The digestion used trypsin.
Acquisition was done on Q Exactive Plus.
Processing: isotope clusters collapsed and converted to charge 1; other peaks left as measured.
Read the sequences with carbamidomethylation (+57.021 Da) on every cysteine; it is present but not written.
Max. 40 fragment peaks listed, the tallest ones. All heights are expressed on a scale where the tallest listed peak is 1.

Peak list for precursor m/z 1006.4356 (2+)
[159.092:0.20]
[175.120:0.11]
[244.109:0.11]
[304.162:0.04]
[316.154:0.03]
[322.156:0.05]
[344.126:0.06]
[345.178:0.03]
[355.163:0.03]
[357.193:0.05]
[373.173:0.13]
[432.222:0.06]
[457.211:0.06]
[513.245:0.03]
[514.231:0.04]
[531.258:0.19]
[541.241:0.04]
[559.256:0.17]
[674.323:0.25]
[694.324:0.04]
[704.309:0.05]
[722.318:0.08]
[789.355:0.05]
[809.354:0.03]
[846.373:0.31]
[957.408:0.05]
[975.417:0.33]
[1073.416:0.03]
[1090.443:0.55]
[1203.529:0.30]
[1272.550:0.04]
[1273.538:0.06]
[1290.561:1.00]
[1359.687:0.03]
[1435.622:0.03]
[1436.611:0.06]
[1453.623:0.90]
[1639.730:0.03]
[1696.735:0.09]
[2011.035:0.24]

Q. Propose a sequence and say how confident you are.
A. SDLGWYSLDEGDNQQER
Match probability: 99%
Also possible: nothing close

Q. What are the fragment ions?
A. 159.092 (Imm-W), 175.120 (y1), 244.109 (int(GW)), 304.162 (y2), 316.154 (b3), 345.178 (a4), 355.163 (b4-H2O), 357.193 (int(LGW)), 373.173 (b4), 432.222 (y3), 531.258 (a5), 541.241 (b5-H2O), 559.256 (b5), 674.323 (y5), 694.324 (a6), 704.309 (b6-H2O), 722.318 (b6), 789.355 (y6), 809.354 (b7), 846.373 (y7), 957.408 (y8-H2O), 975.417 (y8), 1073.416 (y9-NH3), 1090.443 (y9), 1203.529 (y10), 1272.550 (y11-H2O), 1273.538 (y11-NH3), 1290.561 (y11), 1435.622 (y12-H2O), 1436.611 (y12-NH3), 1453.623 (y12), 1696.735 (y14)

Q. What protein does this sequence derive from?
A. HTH-type transcriptional regulator MalT (malT, A0A156ZUZ5), residues 57 to 73; it is shared, with other genes numbering 1.

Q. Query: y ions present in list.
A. y1, y2, y3, y5, y6, y7, y8, y9, y10, y11, y12 and y14.